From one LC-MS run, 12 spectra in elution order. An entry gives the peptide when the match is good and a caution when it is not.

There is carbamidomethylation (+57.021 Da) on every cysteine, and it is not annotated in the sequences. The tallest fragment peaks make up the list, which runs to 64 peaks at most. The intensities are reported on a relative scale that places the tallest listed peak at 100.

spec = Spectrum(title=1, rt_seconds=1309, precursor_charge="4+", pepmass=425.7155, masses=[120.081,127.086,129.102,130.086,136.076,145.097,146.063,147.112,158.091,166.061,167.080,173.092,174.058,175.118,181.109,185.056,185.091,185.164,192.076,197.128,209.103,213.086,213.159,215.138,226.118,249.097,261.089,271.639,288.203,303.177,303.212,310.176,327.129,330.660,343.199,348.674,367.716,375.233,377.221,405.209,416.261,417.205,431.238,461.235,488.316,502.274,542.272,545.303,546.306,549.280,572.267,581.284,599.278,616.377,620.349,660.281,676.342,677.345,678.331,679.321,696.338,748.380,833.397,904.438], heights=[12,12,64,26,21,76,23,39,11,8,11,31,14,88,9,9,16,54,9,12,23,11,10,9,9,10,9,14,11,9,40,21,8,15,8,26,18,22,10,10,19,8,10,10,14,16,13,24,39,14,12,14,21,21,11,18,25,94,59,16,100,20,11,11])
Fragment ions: 175.118 y1 +R, 405.209 y3 +TE, 542.272 y4 +H, 271.639 y4++, 599.278 y5 +G, 696.338 y6 +P, 348.674 y6++, 833.397 y7 +H, 417.205 y7++, 904.438 y8 +A, 581.284 y11++ +SGI, 213.159 b2 +VL, 158.091 y1-NH3, 678.331 y6-H2O, 679.321 y6-NH3, 185.164 a2, 327.129 internal PNN(+0.98)
Best candidate: VLPNN(+0.98)SGIAHPGHTER, 0.50; else VLPN(+0.98)NSGIAHPGHTER, 0.45

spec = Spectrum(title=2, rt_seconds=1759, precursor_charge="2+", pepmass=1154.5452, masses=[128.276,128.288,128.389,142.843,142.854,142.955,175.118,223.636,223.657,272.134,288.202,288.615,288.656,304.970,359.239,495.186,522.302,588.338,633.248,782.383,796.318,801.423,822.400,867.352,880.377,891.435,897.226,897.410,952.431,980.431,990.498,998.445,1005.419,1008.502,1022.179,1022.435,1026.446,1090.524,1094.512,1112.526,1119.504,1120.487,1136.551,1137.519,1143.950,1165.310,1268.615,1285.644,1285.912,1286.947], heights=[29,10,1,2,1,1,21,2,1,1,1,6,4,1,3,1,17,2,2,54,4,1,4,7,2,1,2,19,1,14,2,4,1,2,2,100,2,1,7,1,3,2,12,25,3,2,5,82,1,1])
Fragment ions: 175.118 y1 +R, 288.202 y2 +L, 359.239 y3 +A, 522.302 y4 +Y, 782.383 y6 +ME, 897.410 y7 +D, 1026.446 y8 +E, 880.377 y7-NH3, 1137.519 y9-NH3, 495.186 internal MEYA
Best candidate: DGMGMVEYLRKEDMEYALR as its M+2 isotope, 0.85

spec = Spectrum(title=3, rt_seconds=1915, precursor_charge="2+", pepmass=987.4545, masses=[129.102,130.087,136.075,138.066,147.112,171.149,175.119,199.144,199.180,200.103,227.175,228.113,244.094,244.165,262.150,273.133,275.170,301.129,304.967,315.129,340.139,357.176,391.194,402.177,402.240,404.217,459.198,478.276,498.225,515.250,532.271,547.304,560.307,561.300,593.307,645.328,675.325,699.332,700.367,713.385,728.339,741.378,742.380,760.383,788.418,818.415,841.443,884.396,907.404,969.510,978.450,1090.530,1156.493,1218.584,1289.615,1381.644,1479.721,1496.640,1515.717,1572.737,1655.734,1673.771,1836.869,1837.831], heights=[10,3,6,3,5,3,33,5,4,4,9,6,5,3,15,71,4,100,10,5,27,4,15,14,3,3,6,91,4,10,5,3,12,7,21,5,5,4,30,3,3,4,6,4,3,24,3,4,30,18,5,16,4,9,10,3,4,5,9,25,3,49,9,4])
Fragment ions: 175.119 y1 +R, 478.276 y4 +GFV, 593.307 y5 +N(+0.98), 818.415 y7 +PQ, 1090.530 y10 +TGN, 1218.584 y11 +Q, 1289.615 y12 +A, 1515.717 y14 +PE, 1572.737 y15 +G, 1673.771 y16 +T, 1836.869 y17 +Y, 301.129 b2 +HY, 402.177 b3 +T, 459.198 b4 +G, 884.396 b8, 1156.493 b11 +TGN, 1496.640 b14 +PQN(+0.98), 273.133 a2, 978.450 parent-H2O++, 200.103 internal AQ, 244.094 internal QN(+0.98), 136.075 imm. Y
Best candidate: HYTGPEAQTGNPQN(+0.98)GFVR, 0.99

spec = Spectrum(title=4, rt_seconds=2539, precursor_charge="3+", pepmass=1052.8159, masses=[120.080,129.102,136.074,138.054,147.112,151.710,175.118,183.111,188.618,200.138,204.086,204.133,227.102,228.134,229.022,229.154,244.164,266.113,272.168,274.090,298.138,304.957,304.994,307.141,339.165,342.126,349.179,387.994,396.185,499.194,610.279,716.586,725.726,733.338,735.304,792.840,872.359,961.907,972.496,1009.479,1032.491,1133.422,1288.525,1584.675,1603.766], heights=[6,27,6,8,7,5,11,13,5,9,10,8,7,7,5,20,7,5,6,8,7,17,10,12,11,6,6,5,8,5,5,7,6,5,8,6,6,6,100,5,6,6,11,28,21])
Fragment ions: 147.112 y1 +K, 307.141 y2 +C, 735.304 y7, 872.359 y8 +H, 1288.525 y12, 1584.675 y15 +PAQ, 792.840 y15++, 228.134 b2 +QV, 129.102 y1-H2O, 339.165 b3-NH3, 396.185 b4-NH3, 200.138 a2, 298.138 internal PEA
Best candidate: QVQGPPPGPEASPEAQPAQGVMEHAGQGDCK as its M+2 isotope, 0.60

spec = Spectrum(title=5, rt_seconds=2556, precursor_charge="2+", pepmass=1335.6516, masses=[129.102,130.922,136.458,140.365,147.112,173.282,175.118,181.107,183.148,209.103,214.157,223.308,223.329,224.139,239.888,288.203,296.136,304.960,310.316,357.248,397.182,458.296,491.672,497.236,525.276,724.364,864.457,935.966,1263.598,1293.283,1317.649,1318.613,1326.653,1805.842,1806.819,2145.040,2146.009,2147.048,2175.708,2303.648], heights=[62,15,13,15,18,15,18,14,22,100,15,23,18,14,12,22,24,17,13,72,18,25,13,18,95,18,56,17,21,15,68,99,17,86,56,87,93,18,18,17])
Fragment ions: 175.118 y1 +R, 1263.598 y12, 1805.842 y17, 2145.040 y20 +PEL, 209.103 b2 +HA, 296.136 b3 +S, 397.182 b4 +T, 525.276 b5 +K, 864.457 b8 +PEL, 181.107 a2, 1326.653 parent-NH3++
Best candidate: HASTKPELPSQTEAIEQASTESATR as its M+1 isotope, 0.90

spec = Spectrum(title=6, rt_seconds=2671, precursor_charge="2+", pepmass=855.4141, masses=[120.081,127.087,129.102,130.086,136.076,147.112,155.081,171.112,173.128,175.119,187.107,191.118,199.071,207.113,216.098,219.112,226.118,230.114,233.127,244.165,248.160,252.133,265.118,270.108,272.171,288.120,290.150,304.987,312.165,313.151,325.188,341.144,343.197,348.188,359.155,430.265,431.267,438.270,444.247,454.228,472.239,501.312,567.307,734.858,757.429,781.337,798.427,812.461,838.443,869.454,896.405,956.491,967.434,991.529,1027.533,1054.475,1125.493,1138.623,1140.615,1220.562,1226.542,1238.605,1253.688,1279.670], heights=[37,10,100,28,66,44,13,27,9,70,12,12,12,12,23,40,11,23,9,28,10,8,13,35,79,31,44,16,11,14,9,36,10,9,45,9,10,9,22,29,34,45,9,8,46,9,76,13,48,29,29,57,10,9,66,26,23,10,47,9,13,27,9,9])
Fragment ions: 175.119 y1 +R, 501.312 y4 +PTK, 896.405 y7 +PMS(+79.97), 967.434 y8 +A, 1054.475 y9 +S, 1125.493 y10 +A, 1238.605 y11 +L, 288.120 b3 +ESA, 359.155 b4 +A, 472.239 b5 +L, 781.337 y6-H2O, 798.427 y7-H3PO4, 869.454 y8-H3PO4, 956.491 y9-H3PO4, 1027.533 y10-H3PO4, 1140.615 y11-H3PO4, 1253.688 y12-H3PO4, 199.071 b2-H2O, 270.108 b3-H2O, 341.144 b4-H2O, 454.228 b5-H2O, 567.307 b6-H2O, 444.247 a5, 230.114 internal SAA, 343.197 internal SAAL
Best candidate: ESAALLASAPMS(+79.97)PTKR, 0.98

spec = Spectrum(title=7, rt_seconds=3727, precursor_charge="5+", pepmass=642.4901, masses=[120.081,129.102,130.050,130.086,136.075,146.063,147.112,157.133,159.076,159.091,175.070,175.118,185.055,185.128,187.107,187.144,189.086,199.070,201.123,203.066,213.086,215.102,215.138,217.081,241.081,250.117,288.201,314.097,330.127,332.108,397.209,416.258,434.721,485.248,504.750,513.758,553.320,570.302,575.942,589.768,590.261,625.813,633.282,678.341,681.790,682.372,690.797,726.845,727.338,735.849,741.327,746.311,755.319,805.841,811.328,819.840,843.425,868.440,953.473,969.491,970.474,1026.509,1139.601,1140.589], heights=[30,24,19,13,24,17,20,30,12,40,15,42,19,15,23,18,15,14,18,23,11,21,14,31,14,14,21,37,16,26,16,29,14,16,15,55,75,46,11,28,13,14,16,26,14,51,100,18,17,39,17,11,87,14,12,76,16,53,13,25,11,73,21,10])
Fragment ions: 175.118 y1 +R, 288.201 y2 +L, 416.258 y3 +Q, 553.320 y4 +H, 868.440 y6 +WE, 434.721 y6++, 969.491 y7 +T, 485.248 y7++, 1026.509 y8 +G, 513.758 y8++, 1139.601 y9 +L, 570.302 y9++, 678.341 y11++ +SE, 735.849 y12++ +D, 185.128 b2 +AL, 843.425 b7, 589.768 b10++ +GYD, 633.282 b11++ +S, 690.797 b12++ +D, 755.319 b13++ +E, 819.840 b14++ +E, 504.750 y8-H2O++, 625.813 y10-H2O++, 726.845 y12-H2O++, 727.338 y12-NH3++, 681.790 b12-H2O++, 746.311 b13-H2O++, 811.328 b14-NH3++, 157.133 a2, 159.076 internal GT, 175.070 internal DS-CO, 185.055 internal DS-H2O, 187.107 internal VD-CO, 189.086 internal SE-CO, 199.070 internal SE-H2O, 203.066 internal DS, 215.102 internal VD, 217.081 internal SE, 314.097 internal SDE-H2O, 332.108 internal SDE, 136.075 imm. Y, 159.091 imm. W
Best candidate: ALQQHQHGYDSDEEVDSELGTWEHQLR as its M+1 isotope, 0.99

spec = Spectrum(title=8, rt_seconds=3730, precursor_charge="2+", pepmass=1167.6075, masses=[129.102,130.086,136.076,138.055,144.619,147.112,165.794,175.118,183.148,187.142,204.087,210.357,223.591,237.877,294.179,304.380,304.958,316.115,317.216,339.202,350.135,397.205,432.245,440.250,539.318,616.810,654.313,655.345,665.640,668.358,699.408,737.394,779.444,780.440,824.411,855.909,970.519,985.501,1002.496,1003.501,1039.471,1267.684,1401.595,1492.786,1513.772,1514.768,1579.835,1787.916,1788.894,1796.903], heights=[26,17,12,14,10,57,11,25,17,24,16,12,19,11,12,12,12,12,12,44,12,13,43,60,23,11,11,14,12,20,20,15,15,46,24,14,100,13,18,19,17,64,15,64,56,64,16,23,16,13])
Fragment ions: 147.112 y1 +K, 317.216 y3 +GL, 432.245 y4 +N(+0.98), 970.519 y9, 1267.684 y12 +PSL, 1492.786 y14 +PQ, 1579.835 y15 +S, 440.250 b4, 539.318 b5 +V, 668.358 b6 +E, 129.102 y1-H2O, 130.086 y1-NH3, 1003.501 y19-NH3++, 294.179 b3-H2O, 824.411 b8-H2O, 1514.768 b15-H2O, 339.202 internal PIQ
Best candidate: TPIQVESSPQPSLPAEQLN(+0.98)GLK, 0.90

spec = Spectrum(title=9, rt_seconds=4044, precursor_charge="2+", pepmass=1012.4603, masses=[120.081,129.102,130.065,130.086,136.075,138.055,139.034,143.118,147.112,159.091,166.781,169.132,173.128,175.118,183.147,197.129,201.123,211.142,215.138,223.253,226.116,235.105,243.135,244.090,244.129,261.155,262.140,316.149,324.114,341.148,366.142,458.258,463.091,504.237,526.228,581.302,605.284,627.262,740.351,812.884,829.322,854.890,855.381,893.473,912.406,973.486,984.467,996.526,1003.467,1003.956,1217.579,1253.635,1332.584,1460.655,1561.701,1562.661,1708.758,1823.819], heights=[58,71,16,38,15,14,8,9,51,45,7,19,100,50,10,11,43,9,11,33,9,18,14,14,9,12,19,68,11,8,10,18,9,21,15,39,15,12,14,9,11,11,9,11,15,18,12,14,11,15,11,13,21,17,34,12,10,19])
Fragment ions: 147.112 y1 +K, 526.228 y5, 627.262 y6 +T, 740.351 y7 +L, 1217.579 y11, 1332.584 y12 +D, 1460.655 y13 +Q, 1561.701 y14 +T, 1708.758 y15 +F, 854.890 y15++, 1823.819 y16 +D, 912.406 y16++, 201.123 b2 +TV, 316.149 b3 +D, 129.102 y1-H2O, 130.086 y1-NH3, 173.128 a2, 1003.467 parent-H2O++, 1003.956 parent-NH3++, 197.129 internal LT-H2O, 215.138 internal LT, 244.090 internal QD, 120.081 imm. F, 136.075 imm. Y
Best candidate: TVDFTQDSNYLLTGGQDK + a sodium ion in place of a proton (+21.982 Da) (site open), 0.90

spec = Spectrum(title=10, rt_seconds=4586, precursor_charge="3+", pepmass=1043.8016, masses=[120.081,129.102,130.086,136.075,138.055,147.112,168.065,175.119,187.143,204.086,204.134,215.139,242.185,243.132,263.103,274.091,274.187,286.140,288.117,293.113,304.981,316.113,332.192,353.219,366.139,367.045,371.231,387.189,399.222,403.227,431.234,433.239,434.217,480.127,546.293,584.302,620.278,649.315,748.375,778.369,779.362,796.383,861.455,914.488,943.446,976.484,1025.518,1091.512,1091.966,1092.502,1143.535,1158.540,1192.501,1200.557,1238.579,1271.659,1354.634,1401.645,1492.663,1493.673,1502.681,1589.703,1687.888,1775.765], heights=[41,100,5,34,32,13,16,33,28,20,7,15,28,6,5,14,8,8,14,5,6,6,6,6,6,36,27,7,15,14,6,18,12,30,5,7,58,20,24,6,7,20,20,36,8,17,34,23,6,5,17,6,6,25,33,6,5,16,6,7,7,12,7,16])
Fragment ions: 175.119 y1 +R, 434.217 y3 +MQ, 620.278 y5 +GE, 748.375 y6 +K, 861.455 y7 +L, 431.234 y7++, 976.484 y8 +D, 1091.512 y9 +D, 1238.579 y10 +F, 1401.645 y11 +Y, 1502.681 y12 +T, 1589.703 y13 +S, 1775.765 y15 +GE, 1091.966 y18++ +YDE, 242.185 b2 +LK, 371.231 b3 +E, 353.219 b3-H2O, 316.113 internal DAE, 120.081 imm. F, 136.075 imm. Y
Best candidate: LKELFDAEYDEGESTYFDDLKGEMQR as its M+1 isotope, 0.99

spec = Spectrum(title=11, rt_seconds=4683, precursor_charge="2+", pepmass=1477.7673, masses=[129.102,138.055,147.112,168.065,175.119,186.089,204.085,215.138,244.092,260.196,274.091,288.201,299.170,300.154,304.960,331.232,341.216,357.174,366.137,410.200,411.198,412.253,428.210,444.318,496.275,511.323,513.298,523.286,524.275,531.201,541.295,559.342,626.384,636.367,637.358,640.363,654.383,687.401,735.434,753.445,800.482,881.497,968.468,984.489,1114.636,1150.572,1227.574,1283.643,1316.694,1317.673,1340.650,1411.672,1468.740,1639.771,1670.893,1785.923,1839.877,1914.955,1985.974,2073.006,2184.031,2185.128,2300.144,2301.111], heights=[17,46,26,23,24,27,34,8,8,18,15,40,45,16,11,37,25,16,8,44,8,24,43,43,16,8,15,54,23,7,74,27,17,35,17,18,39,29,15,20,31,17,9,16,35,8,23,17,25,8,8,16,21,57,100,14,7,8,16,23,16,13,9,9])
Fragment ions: 147.112 y1 +K, 260.196 y2 +L, 331.232 y3 +A, 444.318 y4 +I, 559.342 y5 +D, 687.401 y6 +Q, 800.482 y7 +I, 1114.636 y10 +SQV, 1316.694 y12 +SD, 1670.893 y15 +PEK, 1785.923 y16 +D, 1914.955 y17 +E, 1985.974 y18 +A, 2073.006 y19 +S, 2300.144 y21 +VQ, 1150.572 y21++, 300.154 b3 +EIG, 428.210 b4 +Q, 541.295 b5 +L, 654.383 b6 +I, 753.445 b7 +V, 881.497 b8 +Q, 1283.643 b12, 1839.877 b17, 129.102 y1-H2O, 984.489 y18-H2O++, 2184.031 y20-NH3, 410.200 b4-H2O, 523.286 b5-H2O, 524.275 b5-NH3, 636.367 b6-H2O, 637.358 b6-NH3, 735.434 b7-H2O, 215.138 a2, 513.298 a5, 626.384 a6, 1468.740 parent-NH3++, 244.092 internal QD, 299.170 internal IGQ, 341.216 internal IVQ, 357.174 internal IQD, 412.253 internal IGQL
Best candidate: EIGQLIVQSAEDPEKSDSQVIQDIALK as its M+1 isotope, 0.99

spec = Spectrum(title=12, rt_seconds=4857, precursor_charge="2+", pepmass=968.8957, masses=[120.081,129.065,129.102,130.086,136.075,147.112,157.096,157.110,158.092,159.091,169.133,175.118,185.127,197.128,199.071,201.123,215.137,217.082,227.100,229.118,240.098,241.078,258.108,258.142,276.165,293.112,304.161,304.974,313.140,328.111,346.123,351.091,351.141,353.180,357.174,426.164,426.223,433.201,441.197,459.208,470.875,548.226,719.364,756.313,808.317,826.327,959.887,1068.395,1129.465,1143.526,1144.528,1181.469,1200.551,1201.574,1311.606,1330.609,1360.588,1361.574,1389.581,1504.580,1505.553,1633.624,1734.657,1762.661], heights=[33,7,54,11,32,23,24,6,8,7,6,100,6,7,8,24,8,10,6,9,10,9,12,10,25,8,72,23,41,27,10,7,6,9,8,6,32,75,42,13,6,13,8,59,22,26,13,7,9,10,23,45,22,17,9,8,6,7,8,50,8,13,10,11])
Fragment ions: 175.118 y1 +R, 304.161 y2 +E, 433.201 y3 +E, 548.226 y4 +D, 808.317 y6 +ME, 1068.395 y8 +ME, 1181.469 y9 +I, 157.096 b2 +GV, 756.313 b7, 1129.465 b10 +IME, 1389.581 b12 +ME, 1504.580 b13 +D, 1633.624 b14 +E, 1762.661 b15 +E, 158.092 y1-NH3, 129.102 a2, 959.887 parent-H2O++, 201.123 internal DI-CO, 229.118 internal DI, 120.081 imm. F
Best candidate: GVESVFDIMEMEDEER with a sodium ion in place of a proton (+21.982 Da); the site is not settled, 0.90

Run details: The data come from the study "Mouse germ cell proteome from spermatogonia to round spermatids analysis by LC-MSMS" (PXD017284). Taxon: Mus musculus. Conditions of this sample: material: male germ cells; fraction: fraction 1. The digest was prepared with trypsin. Mass spectrometer Q Exactive HF, fragmentation HCD.